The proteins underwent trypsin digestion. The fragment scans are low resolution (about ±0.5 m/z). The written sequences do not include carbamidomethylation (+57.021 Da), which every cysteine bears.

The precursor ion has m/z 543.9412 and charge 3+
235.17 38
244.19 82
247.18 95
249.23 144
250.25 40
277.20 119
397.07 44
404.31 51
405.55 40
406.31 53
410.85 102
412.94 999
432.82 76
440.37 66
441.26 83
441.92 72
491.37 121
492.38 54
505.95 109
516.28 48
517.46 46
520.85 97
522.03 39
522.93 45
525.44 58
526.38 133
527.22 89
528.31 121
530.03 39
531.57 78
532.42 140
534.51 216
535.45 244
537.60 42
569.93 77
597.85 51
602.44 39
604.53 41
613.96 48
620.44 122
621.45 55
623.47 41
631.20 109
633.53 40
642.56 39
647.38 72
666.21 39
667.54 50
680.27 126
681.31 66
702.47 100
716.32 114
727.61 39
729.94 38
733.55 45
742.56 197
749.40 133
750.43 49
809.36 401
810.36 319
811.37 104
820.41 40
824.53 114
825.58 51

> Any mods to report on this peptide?
No modification to report.

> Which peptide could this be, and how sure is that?
KFNSLGYAEESSGLK (99%)

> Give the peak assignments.
404.31 is y_4, 491.37 is y_5, 620.44 is y_6, 749.40 is y_7, 820.41 is y_8, 410.85 is y_8++, 520.85 is y_10++, 647.38 is b_6, 441.26 is b_8++, 505.95 is b_9++, 613.96 is b_11++, 742.56 is b_14++ or y_14-H2O++, 621.45 is y_6 iso1, 750.43 is y_7 iso1

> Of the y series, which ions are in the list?
y4, y5, y6, y7, y8 and y10.

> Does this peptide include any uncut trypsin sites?
1 found, after K1.

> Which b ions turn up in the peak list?
b6, b8, b9 and b11.

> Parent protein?
Uncharacterized protein (CGI_10003461, K1R0F9), residues 292 to 306 (shared; other genes: 2).